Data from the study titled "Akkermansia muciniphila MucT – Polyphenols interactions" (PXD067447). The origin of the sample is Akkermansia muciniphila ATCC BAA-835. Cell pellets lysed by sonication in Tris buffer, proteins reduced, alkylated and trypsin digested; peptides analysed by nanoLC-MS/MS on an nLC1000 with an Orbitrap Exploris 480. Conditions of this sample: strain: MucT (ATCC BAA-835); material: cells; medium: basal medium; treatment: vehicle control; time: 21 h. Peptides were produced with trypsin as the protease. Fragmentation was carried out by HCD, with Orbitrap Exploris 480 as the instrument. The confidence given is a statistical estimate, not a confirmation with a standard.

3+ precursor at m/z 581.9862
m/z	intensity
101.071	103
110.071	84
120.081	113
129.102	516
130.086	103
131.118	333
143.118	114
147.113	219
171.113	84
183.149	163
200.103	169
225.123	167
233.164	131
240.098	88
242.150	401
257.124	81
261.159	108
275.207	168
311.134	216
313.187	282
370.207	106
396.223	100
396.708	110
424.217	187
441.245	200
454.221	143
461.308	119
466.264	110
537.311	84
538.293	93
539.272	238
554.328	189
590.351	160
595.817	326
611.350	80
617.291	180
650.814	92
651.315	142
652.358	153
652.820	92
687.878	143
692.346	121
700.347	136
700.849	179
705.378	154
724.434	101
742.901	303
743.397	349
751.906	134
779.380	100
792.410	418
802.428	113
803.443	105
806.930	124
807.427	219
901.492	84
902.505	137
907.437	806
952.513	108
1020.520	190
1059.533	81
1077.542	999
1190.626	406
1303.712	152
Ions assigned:
Imm-Q: 101.071
y1-H2O: 129.102
y1-NH3: 130.086
int LG-CO: 143.118
y1: 147.113
int LG: 171.113
int QA: 200.103
b2-NH3: 225.123
b2: 242.150
int QQ: 257.124
y2: 275.207
int QAL: 313.187
b3: 370.207
y7++: 396.708
b4-NH3: 424.217
b4: 441.245
y8++: 454.221
y4: 461.308
y10++: 539.272
b5: 554.328
y5: 590.351
y11++: 595.817
y12++: 652.358
y13++: 687.878
y6: 705.378
b7: 724.434
y14-H2O++: 742.901
y14-NH3++: 743.397
y14++: 751.906
y7: 792.410
y15-H2O++: 806.930
y15-NH3++: 807.427
y8: 907.437
y9: 1020.520
y10-H2O: 1059.533
y10: 1077.542
y11: 1190.626
y12: 1303.712
Best match: IQQALLGLDSDESVKK (99%)
Formula: C75H130N20O27 | Theoretical neutral mass: 1742.9414 Da | Precursor error: -2.7 ppm | Intensity explained: 73% | Bonds covered: 13 of 15 | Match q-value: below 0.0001 | Source protein: Non-specific serine/threonine protein kinase (Amuc_1769, B2UMN1) | Protein positions: 952-967 | Species: Akkermansia muciniphila